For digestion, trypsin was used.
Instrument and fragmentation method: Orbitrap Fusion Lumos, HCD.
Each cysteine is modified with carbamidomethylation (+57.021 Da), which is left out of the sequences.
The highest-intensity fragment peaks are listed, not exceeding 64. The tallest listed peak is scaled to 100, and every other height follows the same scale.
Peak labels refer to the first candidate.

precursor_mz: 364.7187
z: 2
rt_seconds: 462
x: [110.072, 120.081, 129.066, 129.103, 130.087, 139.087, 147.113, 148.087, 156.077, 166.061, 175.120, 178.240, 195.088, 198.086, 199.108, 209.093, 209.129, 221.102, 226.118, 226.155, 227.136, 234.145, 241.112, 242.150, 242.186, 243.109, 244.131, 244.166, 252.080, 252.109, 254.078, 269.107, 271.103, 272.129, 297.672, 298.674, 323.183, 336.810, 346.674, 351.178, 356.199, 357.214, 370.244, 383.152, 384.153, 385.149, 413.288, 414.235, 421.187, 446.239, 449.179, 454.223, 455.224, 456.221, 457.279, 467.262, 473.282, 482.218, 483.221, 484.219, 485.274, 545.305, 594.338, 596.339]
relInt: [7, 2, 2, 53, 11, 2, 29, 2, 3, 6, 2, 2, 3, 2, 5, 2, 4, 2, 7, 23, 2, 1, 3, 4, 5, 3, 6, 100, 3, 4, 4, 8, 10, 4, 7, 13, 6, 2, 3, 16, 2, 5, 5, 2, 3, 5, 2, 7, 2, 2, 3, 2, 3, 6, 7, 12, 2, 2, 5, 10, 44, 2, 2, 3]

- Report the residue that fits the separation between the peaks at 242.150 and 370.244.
  Gap of 128.094 observed, consistent with residue mass 128.095 for lysine (K).

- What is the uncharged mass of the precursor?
  Subtract 1.00728 from the m/z and multiply the result by 2: 727.423 Da.

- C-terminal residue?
  K, that is, lysine.

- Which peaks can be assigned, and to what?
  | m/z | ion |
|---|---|
| 147.11 | y1 +K |
| 244.17 | y2 +P |
| 129.07 | b2 +AG |
| 242.15 | b3 +L |
| 370.24 | b4 +K |
| 485.27 | b5 +D |
| 129.10 | y1-H2O |
| 130.09 | y1-NH3 |
| 226.16 | y2-H2O |
| 467.26 | b5-H2O |
| 242.19 | int LK |
| 244.13 | int KD |
| 357.21 | int LKD |
| 414.24 | int GLKD |

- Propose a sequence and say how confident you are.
  AGLKDPK (0.99)
Likely interfering peptide: MHGGVPK, 2+, precursor 363.19. Ions: b2 269.11, b4 383.15, y5 457.28, b5 482.22, y6 594.34